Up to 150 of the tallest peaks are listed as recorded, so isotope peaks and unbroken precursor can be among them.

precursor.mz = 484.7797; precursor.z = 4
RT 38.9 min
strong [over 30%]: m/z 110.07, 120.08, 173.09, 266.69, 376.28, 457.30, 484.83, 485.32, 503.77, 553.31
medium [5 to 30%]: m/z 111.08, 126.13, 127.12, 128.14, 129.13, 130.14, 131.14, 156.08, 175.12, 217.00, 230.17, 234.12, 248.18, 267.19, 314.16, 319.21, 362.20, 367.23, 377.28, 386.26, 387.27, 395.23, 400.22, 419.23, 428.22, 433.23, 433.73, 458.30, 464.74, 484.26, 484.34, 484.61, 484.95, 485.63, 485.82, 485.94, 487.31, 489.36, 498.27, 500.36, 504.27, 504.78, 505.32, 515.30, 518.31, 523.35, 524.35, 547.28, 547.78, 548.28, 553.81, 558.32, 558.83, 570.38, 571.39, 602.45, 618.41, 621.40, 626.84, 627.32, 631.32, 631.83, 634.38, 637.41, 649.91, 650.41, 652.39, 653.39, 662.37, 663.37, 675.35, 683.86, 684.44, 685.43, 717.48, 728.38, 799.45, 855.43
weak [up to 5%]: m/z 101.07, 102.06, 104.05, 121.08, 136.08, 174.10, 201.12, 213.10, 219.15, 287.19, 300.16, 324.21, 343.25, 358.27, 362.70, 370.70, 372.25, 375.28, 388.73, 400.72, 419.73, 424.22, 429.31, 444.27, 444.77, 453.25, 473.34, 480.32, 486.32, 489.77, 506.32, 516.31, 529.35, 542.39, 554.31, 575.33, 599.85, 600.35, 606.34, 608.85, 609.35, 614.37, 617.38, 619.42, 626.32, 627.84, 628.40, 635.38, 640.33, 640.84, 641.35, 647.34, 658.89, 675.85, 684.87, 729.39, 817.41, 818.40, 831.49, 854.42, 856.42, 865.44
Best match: (tmt)-GVAINFVTEEDK(tmt)R
Probability correct: 99%
Modifications: a TMT 6/10/11-plex tag on the N-terminus and a TMT 6/10/11-plex tag on K12 | Chemical formula: C80[13C]8H144N20[15N]2O26 | Precursor error: +3.4 ppm | Share of listed intensity explained: 35% | Protein's organism: Rattus norvegicus | Measured neutral mass: 1935.090 Da
Matched peaks: 102.06 [immonium E], 120.08 [immonium F], 121.08 [immonium F+i], 126.13 [reporter], 127.12 [reporter], 128.14 [reporter], 129.13 [reporter], 130.14 [reporter], 131.14 [reporter], 175.12 [y1], 230.17 [whole tag], 266.69 [y2^2], 267.19 [y2^2+i], 287.19 [b1], 324.21 [y3^2], 358.27 [a2], 386.26 [b2], 388.73 [y4^2], 453.25 [y5^2], 457.30 [b3], 458.30 [b3+i], 503.77 [y6^2], 504.27 [y6^2+i], 504.78 [y6^2+2i], 542.39 [a4], 553.31 [y7^2], 553.81 [y7^2+i], 554.31 [y7^2+2i], 570.38 [b4], 571.39 [b4+i], 626.84 [y8^2], 675.35 [y9-17^2], 675.85 [y9-17^2+i], 683.86 [y9^2], 831.49 [b6]

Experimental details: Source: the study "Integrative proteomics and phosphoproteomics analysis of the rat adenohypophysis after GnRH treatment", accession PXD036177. Taxonomy: Rattus norvegicus. Experimental condition: material: adenohypophysis; multiplexed conditions: negative control and GnRH (gonadorelin) treated. Cleavage enzyme: trypsin. Setup: Q Exactive HF, HCD.